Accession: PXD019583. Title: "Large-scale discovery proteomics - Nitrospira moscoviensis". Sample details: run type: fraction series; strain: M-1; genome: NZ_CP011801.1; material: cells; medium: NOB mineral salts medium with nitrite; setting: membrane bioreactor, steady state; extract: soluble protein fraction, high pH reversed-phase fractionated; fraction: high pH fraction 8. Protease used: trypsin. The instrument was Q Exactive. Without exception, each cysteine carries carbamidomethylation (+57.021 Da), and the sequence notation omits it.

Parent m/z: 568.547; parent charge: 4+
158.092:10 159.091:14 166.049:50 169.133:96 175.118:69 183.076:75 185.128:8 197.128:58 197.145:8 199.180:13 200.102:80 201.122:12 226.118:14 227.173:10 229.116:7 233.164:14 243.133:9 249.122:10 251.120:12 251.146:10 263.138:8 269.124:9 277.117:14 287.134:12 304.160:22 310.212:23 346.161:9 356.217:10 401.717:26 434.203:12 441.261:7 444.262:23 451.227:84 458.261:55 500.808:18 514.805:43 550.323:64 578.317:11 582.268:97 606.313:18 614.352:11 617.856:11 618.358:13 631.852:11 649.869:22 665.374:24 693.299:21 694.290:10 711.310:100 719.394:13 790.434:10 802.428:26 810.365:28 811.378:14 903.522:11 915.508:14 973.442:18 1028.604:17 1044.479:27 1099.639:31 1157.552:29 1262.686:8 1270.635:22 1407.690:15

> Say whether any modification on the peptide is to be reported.
No, none.

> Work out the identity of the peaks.
175.12 = y_1 +R, 304.16 = y_2 +E, 451.23 = y_3 +F, 226.12 = y_3++, 582.27 = y_4 +M, 711.31 = y_5 +E, 973.44 = y_7 +YV, 1044.48 = y_8 +A, 1157.55 = y_9 +L, 1270.64 = y_10 +L, 200.10 = b_2 +AQ, 614.35 = b_11++, 649.87 = b_12++ +A, 158.09 = y_1-NH3, 287.13 = y_2-NH3, 434.20 = y_3-NH3, 693.30 = y_5-H2O, 694.29 = y_5-NH3, 183.08 = b_2-NH3, 169.13 = internal PV-CO, 185.13 = internal LA, 197.13 = internal PV, 199.18 = internal LL-CO, 201.12 = internal VE-CO, 227.17 = internal LL, 229.12 = internal VE, 249.12 = internal FE-CO, 263.14 = internal YV, 277.12 = internal FE, 310.21 = internal PVL, 346.16 = internal AHH, 665.37 = internal PVLFAH

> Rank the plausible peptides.
- AQPVLFAHHLLAYVEMFER (0.99)

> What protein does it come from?
Argininosuccinate lyase (argH, A0A0K2G7A4), residues 172 to 190.

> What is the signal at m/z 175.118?
For m/z 175.118, the assignment is y_1: the last residue (R), charge 1+.